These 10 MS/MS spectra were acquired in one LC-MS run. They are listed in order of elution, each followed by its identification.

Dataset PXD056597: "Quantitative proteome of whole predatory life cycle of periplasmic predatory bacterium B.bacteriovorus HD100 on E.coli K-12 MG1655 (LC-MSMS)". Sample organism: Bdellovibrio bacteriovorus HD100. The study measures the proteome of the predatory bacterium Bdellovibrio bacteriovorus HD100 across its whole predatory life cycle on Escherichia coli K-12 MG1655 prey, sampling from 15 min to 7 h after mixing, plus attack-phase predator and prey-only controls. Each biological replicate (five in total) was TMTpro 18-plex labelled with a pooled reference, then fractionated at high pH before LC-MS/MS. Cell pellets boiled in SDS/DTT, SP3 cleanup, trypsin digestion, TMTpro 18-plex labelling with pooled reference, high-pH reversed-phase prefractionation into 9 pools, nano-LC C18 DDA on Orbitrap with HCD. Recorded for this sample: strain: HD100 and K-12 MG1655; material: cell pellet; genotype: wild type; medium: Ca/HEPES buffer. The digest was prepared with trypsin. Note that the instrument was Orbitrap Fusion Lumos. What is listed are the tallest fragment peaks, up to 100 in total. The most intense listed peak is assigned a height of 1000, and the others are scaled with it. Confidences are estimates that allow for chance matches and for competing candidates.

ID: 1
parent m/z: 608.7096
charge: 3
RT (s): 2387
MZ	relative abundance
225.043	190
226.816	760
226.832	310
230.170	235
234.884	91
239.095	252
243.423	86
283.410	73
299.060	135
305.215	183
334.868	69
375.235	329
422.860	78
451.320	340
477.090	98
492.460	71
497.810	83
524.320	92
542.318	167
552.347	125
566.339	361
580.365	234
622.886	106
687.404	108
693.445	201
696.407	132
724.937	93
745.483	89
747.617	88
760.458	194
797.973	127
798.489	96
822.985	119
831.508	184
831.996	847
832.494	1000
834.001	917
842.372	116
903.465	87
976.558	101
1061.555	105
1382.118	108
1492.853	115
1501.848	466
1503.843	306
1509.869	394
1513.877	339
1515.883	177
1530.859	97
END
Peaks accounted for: 305.215 tag ion | 451.320 y1 | 497.810 b4^2 | 566.339 b5^2 | 580.365 y2 | 622.886 b6^2 | 687.404 b7^2 | 693.445 y3 | 724.937 y7^2
Top candidate: (tmtpro)-AEK(tmtpro)GHLEK(tmtpro)
Posterior probability: 90%
Source protein: Large ribosomal subunit protein uL3 (rplC, Q6MJ15)

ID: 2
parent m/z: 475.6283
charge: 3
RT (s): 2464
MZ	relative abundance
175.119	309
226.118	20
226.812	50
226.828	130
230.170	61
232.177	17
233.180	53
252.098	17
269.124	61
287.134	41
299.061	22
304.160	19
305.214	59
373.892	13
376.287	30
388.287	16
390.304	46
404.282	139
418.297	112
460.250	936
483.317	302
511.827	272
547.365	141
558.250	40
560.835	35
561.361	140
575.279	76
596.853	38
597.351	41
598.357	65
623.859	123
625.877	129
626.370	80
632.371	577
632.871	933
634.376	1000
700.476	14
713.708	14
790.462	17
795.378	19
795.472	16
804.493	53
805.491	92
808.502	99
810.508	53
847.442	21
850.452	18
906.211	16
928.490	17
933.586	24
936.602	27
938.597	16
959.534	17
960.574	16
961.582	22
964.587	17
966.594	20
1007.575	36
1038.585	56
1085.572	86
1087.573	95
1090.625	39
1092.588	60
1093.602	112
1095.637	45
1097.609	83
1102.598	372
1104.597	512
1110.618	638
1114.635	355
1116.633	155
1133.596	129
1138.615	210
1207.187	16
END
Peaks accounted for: 175.119 y1 | 287.134 y2-NH3 | 304.160 y2 | 305.214 tag ion | 390.304 a1 | 418.297 b1 | 460.250 y4 | 483.317 b3^2 | 511.827 b4^2 | 558.250 y5-NH3 | 561.361 b5^2 | 575.279 y5 | 625.877 b6^2 | 1007.575 y6
Top candidate: (tmtpro)-IK(tmtpro)DGVER
Posterior probability: 99%
Source protein: RNA polymerase sigma factor SigA (rpoD, Q6MR57)

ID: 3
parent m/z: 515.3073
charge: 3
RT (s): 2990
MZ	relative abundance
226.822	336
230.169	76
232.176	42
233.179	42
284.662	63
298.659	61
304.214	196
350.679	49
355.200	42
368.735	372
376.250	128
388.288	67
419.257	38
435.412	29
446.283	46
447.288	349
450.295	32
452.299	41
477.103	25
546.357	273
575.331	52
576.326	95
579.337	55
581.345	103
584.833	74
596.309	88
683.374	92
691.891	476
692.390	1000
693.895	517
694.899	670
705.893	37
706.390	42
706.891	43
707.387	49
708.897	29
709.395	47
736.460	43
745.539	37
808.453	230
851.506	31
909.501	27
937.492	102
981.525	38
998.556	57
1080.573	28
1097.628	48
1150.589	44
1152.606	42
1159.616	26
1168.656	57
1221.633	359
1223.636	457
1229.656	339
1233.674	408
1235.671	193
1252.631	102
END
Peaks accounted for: 304.214 y2^2 | 368.735 y3^2 | 376.250 b1 | 447.288 b2 | 546.357 b3 | 576.326 y7-NH3^2 | 584.833 y7^2 | 736.460 y3 | 808.453 b5 | 909.501 a6 | 937.492 b6 | 981.525 y5-NH3 | 998.556 y5 | 1097.628 y6 | 1168.656 y7
Top candidate: (tmtpro)-AAVFDEK(tmtpro)R
Posterior probability: 99%
Source protein: peptidylprolyl isomerase (ppiD, Q6MRQ5)

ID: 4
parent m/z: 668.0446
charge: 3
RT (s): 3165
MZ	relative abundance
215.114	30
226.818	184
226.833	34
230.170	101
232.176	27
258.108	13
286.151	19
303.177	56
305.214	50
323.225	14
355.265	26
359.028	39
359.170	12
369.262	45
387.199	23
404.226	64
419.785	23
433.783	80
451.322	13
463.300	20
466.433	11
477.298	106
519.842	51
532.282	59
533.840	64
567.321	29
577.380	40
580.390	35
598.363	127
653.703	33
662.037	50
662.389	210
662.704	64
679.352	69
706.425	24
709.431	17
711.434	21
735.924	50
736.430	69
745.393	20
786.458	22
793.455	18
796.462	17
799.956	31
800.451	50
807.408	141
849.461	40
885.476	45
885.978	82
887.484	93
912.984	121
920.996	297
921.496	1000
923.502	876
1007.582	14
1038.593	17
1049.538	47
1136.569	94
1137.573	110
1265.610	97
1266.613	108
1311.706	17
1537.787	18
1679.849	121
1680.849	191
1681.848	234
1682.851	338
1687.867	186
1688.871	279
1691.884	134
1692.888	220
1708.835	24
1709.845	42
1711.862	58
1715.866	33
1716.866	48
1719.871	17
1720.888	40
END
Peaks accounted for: 215.114 y2-NH3 | 286.151 y3-NH3 | 303.177 y3 | 305.214 tag ion | 369.262 b1^2 | 387.199 y4-NH3 | 404.226 y4 | 433.783 b2^2 | 477.298 b3^2 | 532.282 y5 | 533.840 b4^2 | 598.363 b5^2 | 662.037 precursor-H2O^3 | 662.389 b6^2 | 679.352 y6 | 735.924 b7^2 | 736.430 b7^2+i | 799.956 b8^2 | 800.451 b8^2+i | 807.408 y7 | 1049.538 y9 | 1136.569 y10 | 1137.573 y10+i | 1265.610 y11 | 1266.613 y11+i
Top candidate: (tmtpro)-K(tmtpro)ESIEQFQTAGR
Posterior probability: 99%
Source protein: Glutamyl-tRNA amidotransferase (Bd0240, Q6MR59)

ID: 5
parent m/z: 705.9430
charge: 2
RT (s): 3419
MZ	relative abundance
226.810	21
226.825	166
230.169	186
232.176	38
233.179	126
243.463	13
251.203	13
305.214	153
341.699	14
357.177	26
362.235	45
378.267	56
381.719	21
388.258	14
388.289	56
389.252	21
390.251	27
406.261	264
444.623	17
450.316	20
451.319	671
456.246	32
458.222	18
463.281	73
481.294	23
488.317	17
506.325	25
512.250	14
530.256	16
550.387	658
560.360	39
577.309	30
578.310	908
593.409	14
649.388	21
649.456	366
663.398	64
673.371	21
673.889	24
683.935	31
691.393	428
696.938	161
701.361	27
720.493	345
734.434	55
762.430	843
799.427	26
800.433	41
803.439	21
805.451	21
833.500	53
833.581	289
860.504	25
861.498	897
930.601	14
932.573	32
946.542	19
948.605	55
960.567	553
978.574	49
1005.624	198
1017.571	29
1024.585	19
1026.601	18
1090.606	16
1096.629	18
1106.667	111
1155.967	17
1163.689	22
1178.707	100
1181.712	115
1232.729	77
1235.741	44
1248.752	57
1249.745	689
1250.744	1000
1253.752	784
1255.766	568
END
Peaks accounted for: 305.214 tag ion | 357.177 internal-GDIA | 378.267 a1 | 406.261 b1 | 451.319 y1 | 463.281 b2 | 550.387 y2 | 578.310 b3 | 649.456 y3 | 663.398 a4 | 691.393 b4 | 696.938 precursor-H2O^2 | 720.493 y4 | 734.434 a5 | 762.430 b5 | 833.500 a6 | 833.581 y5 | 861.498 b6 | 930.601 y6-H2O | 932.573 a7 | 948.605 y6 | 960.567 b7 | 1005.624 y7
Top candidate: (tmtpro)-TGDIAVVK(tmtpro)
Posterior probability: 99%
Source protein: UDP-N-acetylmuramoyl-tripeptide--D-alanyl-D-alanine ligase (murF, Q6MIF5)

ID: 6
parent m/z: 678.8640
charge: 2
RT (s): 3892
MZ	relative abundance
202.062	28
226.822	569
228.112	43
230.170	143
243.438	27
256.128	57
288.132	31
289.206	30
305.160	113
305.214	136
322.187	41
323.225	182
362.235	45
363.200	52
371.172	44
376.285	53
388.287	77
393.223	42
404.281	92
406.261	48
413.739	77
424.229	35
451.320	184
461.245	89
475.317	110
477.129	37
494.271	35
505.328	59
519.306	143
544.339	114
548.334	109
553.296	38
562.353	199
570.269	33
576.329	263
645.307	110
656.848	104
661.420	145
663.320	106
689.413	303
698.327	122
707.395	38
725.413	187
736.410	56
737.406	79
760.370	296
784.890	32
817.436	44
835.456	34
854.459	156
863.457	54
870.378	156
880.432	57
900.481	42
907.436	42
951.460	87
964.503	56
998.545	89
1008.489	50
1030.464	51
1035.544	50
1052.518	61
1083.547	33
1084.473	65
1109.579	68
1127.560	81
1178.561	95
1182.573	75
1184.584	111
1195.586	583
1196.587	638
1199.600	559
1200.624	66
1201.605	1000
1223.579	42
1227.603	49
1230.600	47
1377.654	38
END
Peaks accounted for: 305.160 y2-NH3 | 305.214 tag ion | 322.187 y2 | 393.223 y3 | 406.261 b1 | 494.271 y4 | 548.334 b3 | 663.320 y5-NH3 | 835.456 a5 | 863.457 b5 | 880.432 y7 | 951.460 y8 | 964.503 b6 | 1035.544 b7
Top candidate: (tmtpro)-TAAEWTAFR
Posterior probability: 90%
Source protein: Fibrinogen C-terminal domain-containing protein (Bd2581, Q6MK33)

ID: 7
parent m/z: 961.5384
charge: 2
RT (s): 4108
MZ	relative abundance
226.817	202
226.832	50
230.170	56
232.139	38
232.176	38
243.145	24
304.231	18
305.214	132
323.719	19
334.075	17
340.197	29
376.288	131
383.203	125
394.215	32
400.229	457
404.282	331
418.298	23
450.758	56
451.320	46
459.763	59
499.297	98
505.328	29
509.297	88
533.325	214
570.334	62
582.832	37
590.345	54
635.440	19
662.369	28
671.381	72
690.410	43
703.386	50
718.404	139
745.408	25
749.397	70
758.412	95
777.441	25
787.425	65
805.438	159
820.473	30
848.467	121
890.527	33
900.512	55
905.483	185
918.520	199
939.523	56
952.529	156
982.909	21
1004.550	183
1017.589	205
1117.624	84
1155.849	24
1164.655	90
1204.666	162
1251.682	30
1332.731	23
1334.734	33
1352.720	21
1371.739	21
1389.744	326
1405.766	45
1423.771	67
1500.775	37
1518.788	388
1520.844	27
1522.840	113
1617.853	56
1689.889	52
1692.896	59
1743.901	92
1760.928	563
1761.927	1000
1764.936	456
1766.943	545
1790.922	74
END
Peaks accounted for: 232.139 y2 | 305.214 tag ion | 376.288 a1 | 383.203 y4-NH3 | 400.229 y4 | 404.282 b1 | 499.297 y5 | 505.328 a2 | 533.325 b2 | 570.334 y6 | 590.345 b3 | 671.381 y7 | 690.410 a4 | 718.404 b4 | 758.412 y8 | 777.441 a5 | 787.425 b5-H2O | 805.438 b5 | 890.527 a6 | 900.512 b6-H2O | 905.483 y9 | 918.520 b6 | 952.529 precursor-H2O^2 | 1004.550 y10 | 1017.589 b7 | 1117.624 y11 | 1164.655 b8 | 1204.666 y12 | 1251.682 b9 | 1332.731 y13 | 1334.734 b10-H2O | 1371.739 y14-H2O | 1389.744 y14 | 1405.766 b11-H2O | 1423.771 b11 | 1500.775 y15-H2O | 1518.788 y15 | 1522.840 b12
Top candidate: (tmtpro)-VEGQSIVFSTAVPAGR
Posterior probability: 99%
Source protein: VWFA domain-containing protein (Bd0625, Q6MQ58)

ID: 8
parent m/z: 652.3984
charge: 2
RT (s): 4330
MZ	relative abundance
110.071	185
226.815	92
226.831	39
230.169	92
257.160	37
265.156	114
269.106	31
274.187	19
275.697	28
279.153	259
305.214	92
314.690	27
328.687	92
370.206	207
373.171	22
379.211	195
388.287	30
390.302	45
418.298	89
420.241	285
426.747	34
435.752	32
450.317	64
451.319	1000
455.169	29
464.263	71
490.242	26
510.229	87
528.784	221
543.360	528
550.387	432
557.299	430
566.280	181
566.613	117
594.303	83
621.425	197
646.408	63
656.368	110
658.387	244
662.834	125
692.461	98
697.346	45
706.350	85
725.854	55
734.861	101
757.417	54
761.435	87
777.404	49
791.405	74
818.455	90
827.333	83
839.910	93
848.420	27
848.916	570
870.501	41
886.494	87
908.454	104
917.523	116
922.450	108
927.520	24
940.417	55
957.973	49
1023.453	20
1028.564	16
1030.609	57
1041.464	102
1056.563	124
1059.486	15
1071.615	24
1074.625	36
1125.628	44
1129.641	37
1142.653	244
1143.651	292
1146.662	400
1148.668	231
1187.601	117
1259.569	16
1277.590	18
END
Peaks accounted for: 257.160 y2-NH3 | 274.187 y2 | 305.214 tag ion | 390.302 a1 | 418.298 b1 | 543.360 y5 | 646.408 b3 | 658.387 y6 | 761.435 b4 | 818.455 b5 | 886.494 y8 | 917.523 b6 | 1030.609 b7
Top candidate: (tmtpro)-ILDDGVLVR
Posterior probability: 90%
Source protein: Cation transport ATPase, E1-E2 family (Bd2609, Q6MK07)
Further peaks fit a co-eluting peptide: (tmtpro)-DHVTLGEMHSGLDFAAAVK(tmtpro), 4+, precursor 652.35. Ions: 451.319 y1 | 550.387 y2 | 557.299 b2 | 621.425 y3 | 656.368 b3 | 692.461 y4 | 757.417 b4 | 870.501 b5 | 927.520 b6 | 1056.563 b7 | 1187.601 b8

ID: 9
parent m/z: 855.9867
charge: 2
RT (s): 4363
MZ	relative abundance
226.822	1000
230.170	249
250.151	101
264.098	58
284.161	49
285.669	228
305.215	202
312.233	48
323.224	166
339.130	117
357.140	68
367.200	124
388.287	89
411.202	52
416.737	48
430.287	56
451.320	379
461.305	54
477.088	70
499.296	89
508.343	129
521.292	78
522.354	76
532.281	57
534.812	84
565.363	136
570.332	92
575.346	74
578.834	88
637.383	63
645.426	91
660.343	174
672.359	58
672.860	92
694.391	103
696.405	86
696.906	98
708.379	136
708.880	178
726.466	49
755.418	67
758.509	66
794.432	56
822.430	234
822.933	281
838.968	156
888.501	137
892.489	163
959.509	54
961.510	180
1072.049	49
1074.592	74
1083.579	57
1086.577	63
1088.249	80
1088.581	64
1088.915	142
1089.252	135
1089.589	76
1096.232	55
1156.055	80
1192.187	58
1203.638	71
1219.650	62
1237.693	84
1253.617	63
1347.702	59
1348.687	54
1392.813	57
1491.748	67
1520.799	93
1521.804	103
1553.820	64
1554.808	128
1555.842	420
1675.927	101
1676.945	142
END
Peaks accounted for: 305.215 tag ion | 451.320 y1 | 461.305 b2 | 508.343 y2 | 575.346 b3 | 637.383 y3 | 961.510 b6 | 1074.592 b7 | 1203.638 b8
Top candidate: (tmtpro)-GVNWEALEGK(tmtpro)
Posterior probability: 90%
Source protein: Putative Adventurous gliding motility protein V (Bd0419, Q6MQP1)

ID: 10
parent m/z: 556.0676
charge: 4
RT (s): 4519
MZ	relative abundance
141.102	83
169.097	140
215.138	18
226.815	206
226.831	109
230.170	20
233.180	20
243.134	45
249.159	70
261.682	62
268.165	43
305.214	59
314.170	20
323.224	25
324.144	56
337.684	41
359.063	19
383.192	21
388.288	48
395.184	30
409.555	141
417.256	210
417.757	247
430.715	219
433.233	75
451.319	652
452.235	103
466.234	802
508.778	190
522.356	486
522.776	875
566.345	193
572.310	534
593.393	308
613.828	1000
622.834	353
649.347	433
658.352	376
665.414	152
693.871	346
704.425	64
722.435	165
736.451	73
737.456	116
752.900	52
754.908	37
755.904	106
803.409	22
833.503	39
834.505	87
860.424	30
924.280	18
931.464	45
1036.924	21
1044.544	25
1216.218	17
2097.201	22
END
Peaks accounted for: 215.138 internal-IE-CO | 243.134 internal-IE | 261.682 y2^2 | 305.214 tag ion | 314.170 internal-AIE | 337.684 b3^2 | 430.715 b5^2 | 451.319 y1 | 466.234 b6^2 | 522.356 y2 | 522.776 b7^2 | 572.310 b8^2 | 593.393 y3 | 613.828 b9-H2O^2 | 622.834 b9^2 | 649.347 b10-H2O^2 | 658.352 b10^2 | 693.871 b11^2 | 704.425 y4-H2O | 722.435 y4 | 803.409 b4 | 860.424 b5 | 931.464 b6 | 1044.544 b7
Top candidate: (tmtpro)-TMHEGALVTAAIEAAK(tmtpro)
Posterior probability: 99%
Source protein: DUF4442 domain-containing protein (Bd3581, Q6MHG4)